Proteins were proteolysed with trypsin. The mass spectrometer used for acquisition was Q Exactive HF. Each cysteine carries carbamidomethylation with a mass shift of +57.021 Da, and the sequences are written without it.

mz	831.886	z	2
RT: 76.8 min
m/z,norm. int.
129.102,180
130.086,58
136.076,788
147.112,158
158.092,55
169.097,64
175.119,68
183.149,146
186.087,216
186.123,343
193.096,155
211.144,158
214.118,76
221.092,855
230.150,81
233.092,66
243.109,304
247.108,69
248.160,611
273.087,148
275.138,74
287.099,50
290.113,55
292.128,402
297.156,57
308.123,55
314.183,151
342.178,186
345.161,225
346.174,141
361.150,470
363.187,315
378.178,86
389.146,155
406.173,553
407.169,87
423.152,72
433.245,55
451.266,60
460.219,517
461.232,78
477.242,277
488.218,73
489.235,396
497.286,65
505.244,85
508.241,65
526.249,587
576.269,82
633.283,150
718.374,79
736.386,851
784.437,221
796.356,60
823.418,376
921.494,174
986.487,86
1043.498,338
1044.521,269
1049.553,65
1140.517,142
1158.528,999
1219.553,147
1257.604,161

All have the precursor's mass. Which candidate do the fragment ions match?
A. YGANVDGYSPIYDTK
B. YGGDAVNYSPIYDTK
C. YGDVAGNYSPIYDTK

(A)

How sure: 99%
What each peak is:
1158.528: y10+
221.092: b2+
736.386: y6+
136.076: imm Y
248.160: y2+
526.249: y4+
406.173: b4+
292.128: b3+
489.235: int(PIYD)
823.418: y7+
186.123: int(NV-CO)
1043.498: y9+
363.187: y3+
243.109: int(GAN)
477.242: a5+
186.087: int(AN)
342.178: int(GANV)
129.102: y1-H2O+
1257.604: y11+
211.144: int(PI)
147.112: y1+
193.096: a2+
389.146: b4-NH3+
183.149: int(PI-CO)
1140.517: y10-H2O+
986.487: y8+
378.178: a4+
505.244: b5+
230.150: y2-H2O+
718.374: y6-H2O+
214.118: int(NV)
488.218: b5-NH3+
423.152: int(DGYS)
508.241: y4-H2O+
130.086: y1-NH3+
158.092: int(AN-CO)
290.113: int(GYS-H2O)
308.123: int(GYS)